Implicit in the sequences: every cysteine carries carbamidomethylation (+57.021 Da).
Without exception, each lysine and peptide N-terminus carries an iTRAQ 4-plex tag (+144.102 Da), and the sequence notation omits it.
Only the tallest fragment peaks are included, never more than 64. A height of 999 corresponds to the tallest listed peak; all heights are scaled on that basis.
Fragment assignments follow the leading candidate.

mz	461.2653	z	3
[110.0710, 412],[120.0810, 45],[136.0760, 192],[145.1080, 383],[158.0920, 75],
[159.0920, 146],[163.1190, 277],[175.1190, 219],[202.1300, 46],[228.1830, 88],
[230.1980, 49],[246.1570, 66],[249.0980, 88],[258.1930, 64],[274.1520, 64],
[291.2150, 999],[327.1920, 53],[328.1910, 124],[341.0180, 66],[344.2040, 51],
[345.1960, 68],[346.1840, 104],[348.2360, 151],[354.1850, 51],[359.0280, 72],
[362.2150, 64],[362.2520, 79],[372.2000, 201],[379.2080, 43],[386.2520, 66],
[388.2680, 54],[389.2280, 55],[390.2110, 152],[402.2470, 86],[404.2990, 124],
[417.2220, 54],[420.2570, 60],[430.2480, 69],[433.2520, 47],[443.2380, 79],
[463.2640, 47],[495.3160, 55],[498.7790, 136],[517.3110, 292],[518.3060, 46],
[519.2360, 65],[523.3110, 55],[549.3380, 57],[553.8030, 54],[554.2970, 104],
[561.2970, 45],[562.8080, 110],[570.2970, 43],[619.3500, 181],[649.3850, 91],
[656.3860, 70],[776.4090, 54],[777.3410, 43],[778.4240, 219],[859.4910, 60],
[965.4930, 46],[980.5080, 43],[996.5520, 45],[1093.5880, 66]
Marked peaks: 291.2150 is y1 | 420.2570 is y2 | 517.3110 is y3 | 859.4910 is y5 | 430.2480 is y5 2+ | 996.5520 is y6 | 498.7790 is y6 2+ | 562.8080 is y7 2+ | 258.1930 is b1 | 386.2520 is b2 | 523.3110 is b3 | 433.2520 is b5 2+ | 402.2470 is y2-H2O | 656.3860 is y4-NH3 | 553.8030 is y7-H2O 2+ | 554.2970 is y7-NH3 2+ | 230.1980 is a1 | 495.3160 is a3 | 110.0710 is Imm-H | 159.0920 is Imm-W | 145.1080 is intact tag
Call: IQHWRPEK [very likely, 90%]
Mods: only the fixed ones | Formula: C58[13C]6H100N18[15N]2O14 | Calculated mass: 1380.7870 Da | Mass error: -9.3 ppm | Backbone bonds with an ion: 6 of 7 | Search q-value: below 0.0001 | Source protein: Angiotensin-converting enzyme-like protein Ace3 (Ace3, D0G895) | Protein positions: 301-308 | Precursor neutral mass: 1380.774 Da | Order not shown by the fragments: W4-R5

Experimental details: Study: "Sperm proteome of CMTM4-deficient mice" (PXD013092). Sample organism: Mus musculus. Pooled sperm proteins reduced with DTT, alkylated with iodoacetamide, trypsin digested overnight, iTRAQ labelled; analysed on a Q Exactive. Conditions of this sample: material: sperm; itraq mix: Cmtm4 knockout and wild type. The peptides result from digestion with trypsin. MS/MS acquired on Q Exactive.